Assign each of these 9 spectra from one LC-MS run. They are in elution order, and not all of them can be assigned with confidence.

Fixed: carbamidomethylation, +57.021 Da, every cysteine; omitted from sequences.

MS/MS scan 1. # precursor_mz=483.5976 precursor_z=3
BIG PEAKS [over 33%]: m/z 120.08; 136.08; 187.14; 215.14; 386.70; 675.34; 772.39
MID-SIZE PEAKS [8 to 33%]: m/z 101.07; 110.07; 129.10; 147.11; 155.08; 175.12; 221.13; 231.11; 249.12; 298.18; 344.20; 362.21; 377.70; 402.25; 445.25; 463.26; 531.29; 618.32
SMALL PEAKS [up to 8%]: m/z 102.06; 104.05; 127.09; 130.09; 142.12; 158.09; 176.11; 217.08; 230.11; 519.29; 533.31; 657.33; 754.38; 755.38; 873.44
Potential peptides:
  TIFTITPGSEQVR (prob. 99%)
Matched peaks:
187.14  a(2)
772.39  y(7)
675.34  y(6)
120.08  imm. F
215.14  b(2)
386.70  y(7)^2
445.25  b(4)-H2O
175.12  y(1)
618.32  y(5)
249.12  int FT
231.11  int FT-H2O
463.26  b(4)
101.07  imm. Q
402.25  y(3)
344.20  b(3)-H2O
377.70  y(7)-H2O^2
155.08  int PG
362.21  b(3)
221.13  int FT-CO
531.29  y(4)
754.38  y(7)-H2O
873.44  y(8)
127.09  int PG-CO
102.06  imm. E
755.38  y(7)-NH3
657.33  y(6)-H2O
158.09  y(1)-NH3
217.08  int SE

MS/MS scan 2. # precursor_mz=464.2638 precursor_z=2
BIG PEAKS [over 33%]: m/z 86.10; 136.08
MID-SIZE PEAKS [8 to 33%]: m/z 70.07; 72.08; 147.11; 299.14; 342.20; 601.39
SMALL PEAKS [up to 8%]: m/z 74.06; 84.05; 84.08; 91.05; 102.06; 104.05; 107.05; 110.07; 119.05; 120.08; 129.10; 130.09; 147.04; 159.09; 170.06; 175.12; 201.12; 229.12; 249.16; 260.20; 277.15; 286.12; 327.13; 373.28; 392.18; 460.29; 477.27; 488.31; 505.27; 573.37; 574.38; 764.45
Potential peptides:
  YYIDLLK (prob. 99%)
Matched peaks:
136.08  imm. Y
86.10  imm. L/I
299.14  a(2)
601.39  y(5)
147.11  y(1)
342.20  int IDL
129.10  y(1)-H2O
260.20  y(2)
392.18  int YID
764.45  y(6)
84.08  imm. K-NH3
130.09  y(1)-NH3
488.31  y(4)
229.12  int ID
373.28  y(3)
249.16  int YI-CO
327.13  b(2)
505.27  int YIDL
201.12  int ID-CO
277.15  int YI

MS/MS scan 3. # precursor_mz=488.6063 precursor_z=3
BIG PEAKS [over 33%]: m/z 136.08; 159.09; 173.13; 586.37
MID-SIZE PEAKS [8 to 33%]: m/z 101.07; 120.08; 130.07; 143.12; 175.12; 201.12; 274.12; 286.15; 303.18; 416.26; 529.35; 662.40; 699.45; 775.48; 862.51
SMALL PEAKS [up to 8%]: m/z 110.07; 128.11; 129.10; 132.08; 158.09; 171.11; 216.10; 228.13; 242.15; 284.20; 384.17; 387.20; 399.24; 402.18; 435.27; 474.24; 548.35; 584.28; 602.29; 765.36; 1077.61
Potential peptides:
  TVWSQYLGILQR (prob. 99%)
Matched peaks:
173.13  a(2)
586.37  y(5)
136.08  imm. Y
159.09  imm. W
416.26  y(3)
201.12  b(2)
175.12  y(1)
699.45  y(6)
303.18  y(2)
101.07  imm. Q
286.15  y(2)-NH3
529.35  y(4)
274.12  int WS
862.51  y(7)
143.12  int LG-CO
402.18  int WSQ
384.17  int WSQ-H2O
584.28  b(5)-H2O
387.20  b(3)
284.20  int LGI
216.10  int SQ
242.15  int LQ
1077.61  y(9)
765.36  b(6)
158.09  y(1)-NH3
602.29  b(5)
171.11  int LG
399.24  y(3)-NH3
474.24  b(4)

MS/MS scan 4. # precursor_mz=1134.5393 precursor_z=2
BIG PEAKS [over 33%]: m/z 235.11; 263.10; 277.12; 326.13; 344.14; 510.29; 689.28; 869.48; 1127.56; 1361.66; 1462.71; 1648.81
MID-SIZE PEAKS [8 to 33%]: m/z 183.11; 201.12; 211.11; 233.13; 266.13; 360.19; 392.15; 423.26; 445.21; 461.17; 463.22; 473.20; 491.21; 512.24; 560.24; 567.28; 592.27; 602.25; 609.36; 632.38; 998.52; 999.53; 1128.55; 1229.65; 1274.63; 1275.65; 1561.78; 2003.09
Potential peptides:
  EVDFESVTSFEEPYVSYIK (prob. 99%)
Matched peaks:
1462.71  y(12)
869.48  y(7)
510.29  y(4)
326.13  b(3)-H2O
1361.66  y(11)
277.12  int FE
1127.56  y(9)
1648.81  y(14)
235.11  int SF
263.10  int DF
344.14  b(3)
689.28  b(6)-H2O
360.19  int PYV
999.53  y(8) iso1
473.20  b(4)-H2O
1275.65  y(10) iso1
392.15  int DFE
998.52  y(8)
1561.78  y(13)
1274.63  y(10)
211.11  b(2)-H2O
609.36  y(5)
201.12  a(2)
491.21  b(4)
423.26  y(3)
602.25  b(5)-H2O

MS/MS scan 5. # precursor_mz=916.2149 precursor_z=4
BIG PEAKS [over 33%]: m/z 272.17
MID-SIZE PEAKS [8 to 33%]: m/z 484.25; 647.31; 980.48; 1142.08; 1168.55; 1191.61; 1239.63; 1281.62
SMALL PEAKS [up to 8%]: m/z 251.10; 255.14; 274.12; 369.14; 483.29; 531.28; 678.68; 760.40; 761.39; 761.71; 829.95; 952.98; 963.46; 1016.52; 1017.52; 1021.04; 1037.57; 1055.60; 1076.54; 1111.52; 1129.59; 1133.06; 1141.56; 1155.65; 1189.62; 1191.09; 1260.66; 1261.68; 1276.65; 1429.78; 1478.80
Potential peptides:
  SYPIVGHGLITKPDPEGFMNQVIGMGYLYPDPR (prob. 90%)
Matched peaks:
272.17  y(2)
980.48  y(8)
1168.55  y(10)
647.31  y(5)
484.25  y(4)
1281.62  y(11)
1133.06  b(21)-NH3^2
760.40  y(6)
1191.09  b(22)^2
1141.56  b(21)^2
1111.52  y(9)
761.39  b(21)^3
1037.57  b(10)
963.46  y(8)-NH3
1478.80  b(14)
255.14  y(2)-NH3
251.10  b(2)

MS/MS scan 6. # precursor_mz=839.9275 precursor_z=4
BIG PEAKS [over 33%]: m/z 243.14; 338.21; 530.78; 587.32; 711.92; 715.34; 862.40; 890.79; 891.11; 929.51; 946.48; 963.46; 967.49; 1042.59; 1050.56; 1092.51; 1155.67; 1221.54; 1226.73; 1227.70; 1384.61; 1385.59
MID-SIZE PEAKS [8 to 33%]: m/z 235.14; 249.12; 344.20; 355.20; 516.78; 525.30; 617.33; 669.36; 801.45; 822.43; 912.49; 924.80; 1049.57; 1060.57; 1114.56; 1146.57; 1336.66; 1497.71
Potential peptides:
  [-17.0265]-QLLFTTPNLNQHISGVILYEETFHQSTDK (prob. 90%)
Matched peaks:
1384.61  y(11)
890.79  y(23)^3
338.21  b(3)
1221.54  y(10)
963.46  y(8)
862.40  y(7)
1092.51  y(9)
715.34  y(6)
1497.71  y(12)
669.36  b(6)-H2O
Probably mixed in: IGSPVALLQALEAQAAK (2+), giving b(4) 355.20, b(6) 525.30, y(6) 617.33, y(8) 801.45, y(9) 929.51, y(10) 1042.59, y(11) 1155.67

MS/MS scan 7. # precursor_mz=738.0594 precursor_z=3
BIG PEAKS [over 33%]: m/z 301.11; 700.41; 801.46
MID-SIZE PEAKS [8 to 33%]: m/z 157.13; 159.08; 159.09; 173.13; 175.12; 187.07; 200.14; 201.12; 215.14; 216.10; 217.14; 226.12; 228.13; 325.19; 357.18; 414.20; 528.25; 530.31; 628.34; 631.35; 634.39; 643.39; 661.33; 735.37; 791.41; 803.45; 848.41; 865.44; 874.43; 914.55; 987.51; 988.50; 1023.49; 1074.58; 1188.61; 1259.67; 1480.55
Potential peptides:
  DANINVAALAANCITGIANGLR (prob. 99%)
Matched peaks:
801.46  y(8)
700.41  y(7)
301.11  b(3)
530.31  y(5)
914.55  y(9)
175.12  y(1)
1188.61  y(11)
1074.58  y(10)
1259.67  y(12)
159.08  a(2)
215.14  int IT
414.20  b(4)
187.07  b(2)
643.39  y(6)
865.44  b(9)-NH3
228.13  int NI
200.14  int NI-CO
528.25  b(5)

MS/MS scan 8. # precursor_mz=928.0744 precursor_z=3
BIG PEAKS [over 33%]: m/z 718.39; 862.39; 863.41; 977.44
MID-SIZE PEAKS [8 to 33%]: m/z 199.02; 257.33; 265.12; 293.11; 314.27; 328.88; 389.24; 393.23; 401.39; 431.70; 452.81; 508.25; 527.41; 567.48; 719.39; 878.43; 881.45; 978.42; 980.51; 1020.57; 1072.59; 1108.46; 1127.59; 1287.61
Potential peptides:
  EYILM[+15.9949]SIEDGFCSLMDPESCELK (prob. 60%)
Matched peaks:
862.39  y(7)
977.44  y(8)
1108.46  y(9)
293.11  b(2)
431.70  y(7)^2
265.12  a(2)
389.24  y(3)

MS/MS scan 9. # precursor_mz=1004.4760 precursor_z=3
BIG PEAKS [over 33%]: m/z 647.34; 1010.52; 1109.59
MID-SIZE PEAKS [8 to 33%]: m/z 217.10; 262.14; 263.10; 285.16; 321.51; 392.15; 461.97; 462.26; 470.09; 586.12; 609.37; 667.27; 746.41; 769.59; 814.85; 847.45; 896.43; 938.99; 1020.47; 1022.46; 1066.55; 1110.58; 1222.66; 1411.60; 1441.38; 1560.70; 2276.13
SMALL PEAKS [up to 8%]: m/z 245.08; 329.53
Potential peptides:
  FDADGSGKLEFDEFCALVYTVANTVDK (prob. 90%)
Matched peaks:
1010.52  y(9)
1109.59  y(10)
647.34  y(6)
847.45  y(8)
1411.60  b(13)
263.10  b(2)
1222.66  y(11)
1020.47  b(10)
746.41  y(7)
392.15  int EFD
462.26  y(4)
262.14  y(2)
245.08  int DE

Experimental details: The proteins were cleaved with trypsin. Frag. method: HCD.